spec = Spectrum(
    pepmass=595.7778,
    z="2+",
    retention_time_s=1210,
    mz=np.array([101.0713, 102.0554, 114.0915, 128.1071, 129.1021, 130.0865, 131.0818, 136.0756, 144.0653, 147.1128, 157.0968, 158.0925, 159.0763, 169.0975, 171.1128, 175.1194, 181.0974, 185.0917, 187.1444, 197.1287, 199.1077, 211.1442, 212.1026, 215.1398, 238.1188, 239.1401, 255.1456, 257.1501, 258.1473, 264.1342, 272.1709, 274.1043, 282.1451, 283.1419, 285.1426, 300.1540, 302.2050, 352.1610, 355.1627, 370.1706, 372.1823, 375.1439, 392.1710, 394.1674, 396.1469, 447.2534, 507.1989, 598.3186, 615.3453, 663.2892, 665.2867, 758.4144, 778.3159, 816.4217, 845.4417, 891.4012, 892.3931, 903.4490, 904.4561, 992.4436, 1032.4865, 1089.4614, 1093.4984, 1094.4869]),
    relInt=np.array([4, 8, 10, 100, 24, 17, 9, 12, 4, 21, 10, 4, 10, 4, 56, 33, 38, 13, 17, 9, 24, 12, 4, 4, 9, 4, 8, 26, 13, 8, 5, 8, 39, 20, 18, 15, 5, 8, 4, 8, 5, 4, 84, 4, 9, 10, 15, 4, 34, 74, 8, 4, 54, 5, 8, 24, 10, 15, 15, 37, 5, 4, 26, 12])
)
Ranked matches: {"PTTLDGVDGC(cam)R": "99%"}
PTMs: carbamidomethylation on C10; Elemental formula: C47H79N15O19S; Matched intensity: 53%; Protein match: GCVT N-terminal domain-containing protein (PTTT1_LOCUS30450, A0A8J9TFJ6); Protein positions: 220-230; Taxon: Phaeodactylum tricornutum
Assignments:
175.1194,y1
392.1710,y3
507.1989,y4
663.2892,y6
778.3159,y7
891.4012,y8
992.4436,y9
1093.4984,y10
199.1077,b2
300.1540,b3
158.0925,y1-NH3
375.1439,y3-NH3
181.0974,b2-H2O
282.1451,b3-H2O
171.1128,a2
129.1021,int. GV-CO
157.0968,int. GV
187.1444,int. TL-CO
197.1287,int. TL-H2O
215.1398,int. TL

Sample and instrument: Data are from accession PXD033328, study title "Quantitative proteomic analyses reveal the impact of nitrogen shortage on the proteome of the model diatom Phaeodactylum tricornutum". The sample material stems from Phaeodactylum tricornutum. The sample: strain: Pt1 CCMP2561; material: cells; time: 7 days. Digestion: trypsin. Fragmentation was carried out by HCD, with Q Exactive HF as the instrument.